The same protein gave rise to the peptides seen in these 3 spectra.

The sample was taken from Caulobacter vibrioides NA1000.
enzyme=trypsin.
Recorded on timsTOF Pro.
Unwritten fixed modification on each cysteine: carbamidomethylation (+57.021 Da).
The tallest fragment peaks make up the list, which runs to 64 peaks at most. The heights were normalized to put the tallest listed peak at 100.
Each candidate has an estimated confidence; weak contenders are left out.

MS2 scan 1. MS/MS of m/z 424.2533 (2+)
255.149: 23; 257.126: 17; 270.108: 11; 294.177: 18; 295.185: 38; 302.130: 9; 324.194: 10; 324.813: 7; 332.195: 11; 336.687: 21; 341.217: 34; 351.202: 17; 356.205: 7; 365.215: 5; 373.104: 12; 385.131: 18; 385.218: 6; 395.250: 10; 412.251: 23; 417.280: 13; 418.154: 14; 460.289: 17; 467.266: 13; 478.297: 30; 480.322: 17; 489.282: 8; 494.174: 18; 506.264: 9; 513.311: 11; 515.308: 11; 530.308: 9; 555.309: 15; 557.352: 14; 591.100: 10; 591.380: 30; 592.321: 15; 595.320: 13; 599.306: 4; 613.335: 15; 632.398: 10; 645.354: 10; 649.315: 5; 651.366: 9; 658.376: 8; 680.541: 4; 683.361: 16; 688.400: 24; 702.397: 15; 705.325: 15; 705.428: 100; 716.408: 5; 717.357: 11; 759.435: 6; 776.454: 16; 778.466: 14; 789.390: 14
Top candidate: AANLLAFK
Conf.: confident, 99%
Peaks accounted for:
* 705.428 = y6
* 341.217 = NLL internal
* 591.380 = y5
* 478.297 = y4
* 688.400 = y6-NH3
* 412.251 = ANLL internal
* 294.177 = y2
* 257.126 = b3
* 460.289 = y4-H2O
* 776.454 = y7
* 332.195 = LAF internal
* 759.435 = y7-NH3
* 365.215 = y3

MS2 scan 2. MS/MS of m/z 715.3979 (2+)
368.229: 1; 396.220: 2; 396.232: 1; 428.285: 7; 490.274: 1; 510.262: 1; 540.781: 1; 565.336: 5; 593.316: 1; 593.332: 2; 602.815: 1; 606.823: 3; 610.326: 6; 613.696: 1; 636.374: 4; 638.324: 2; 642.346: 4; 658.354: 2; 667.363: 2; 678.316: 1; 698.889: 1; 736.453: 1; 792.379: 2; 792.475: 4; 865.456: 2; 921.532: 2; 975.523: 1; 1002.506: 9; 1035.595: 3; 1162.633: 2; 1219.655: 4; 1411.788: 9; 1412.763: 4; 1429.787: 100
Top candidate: PIGQNQGVAHPLAK
Conf.: confident, 99%
Peaks accounted for:
* 1429.787 = prec
* 1002.506 = b10
* 428.285 = y4
* 610.326 = y12^2+
* 565.336 = y5
* 642.346 = b13^2+
* 1219.655 = y12
* 792.475 = y8
* 636.374 = y6
* 606.823 = b12^2+
* 658.354 = y13-NH3^2+
* 1162.633 = y11
* 396.220 = b4
* 865.456 = b9
* 638.324 = b6
* 510.262 = b5
* 678.316 = b7-NH3
* 368.229 = y7^2+

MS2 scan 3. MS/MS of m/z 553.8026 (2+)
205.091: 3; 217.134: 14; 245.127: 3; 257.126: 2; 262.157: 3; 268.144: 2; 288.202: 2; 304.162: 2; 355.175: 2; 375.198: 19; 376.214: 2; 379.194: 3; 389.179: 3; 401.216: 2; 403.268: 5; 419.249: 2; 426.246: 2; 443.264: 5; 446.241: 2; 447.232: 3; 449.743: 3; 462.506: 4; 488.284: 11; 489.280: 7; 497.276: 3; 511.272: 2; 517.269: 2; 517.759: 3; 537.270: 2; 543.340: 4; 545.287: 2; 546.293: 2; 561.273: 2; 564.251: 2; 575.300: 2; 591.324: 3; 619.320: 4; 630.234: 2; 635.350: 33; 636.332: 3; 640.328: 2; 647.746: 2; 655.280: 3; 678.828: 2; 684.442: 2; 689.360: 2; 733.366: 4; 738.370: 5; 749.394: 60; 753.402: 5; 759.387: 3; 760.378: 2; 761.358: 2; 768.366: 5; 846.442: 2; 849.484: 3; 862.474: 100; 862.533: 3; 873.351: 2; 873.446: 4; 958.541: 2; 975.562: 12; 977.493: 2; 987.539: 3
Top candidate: MILNFIAER
Conf.: confident, 99%
Peaks accounted for:
* 862.474 = y7
* 749.394 = y6
* 635.350 = y5
* 375.198 = y3
* 217.134 = a2
* 975.562 = y8
* 488.284 = y4
* 619.320 = b5
* 446.241 = NFIA internal
* 545.287 = prec-NH3^2+
* 958.541 = y8-NH3
* 304.162 = y2

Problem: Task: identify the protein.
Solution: Acyl-CoA dehydrogenase (CCNA_02413, A0A0H3CC12).

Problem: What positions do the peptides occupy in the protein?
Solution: PIGQNQGVAHPLAK (277-290), AANLLAFK (297-304), MILNFIAER (371-379).

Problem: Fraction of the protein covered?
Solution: Coverage: 31 of 387 residues, 8%.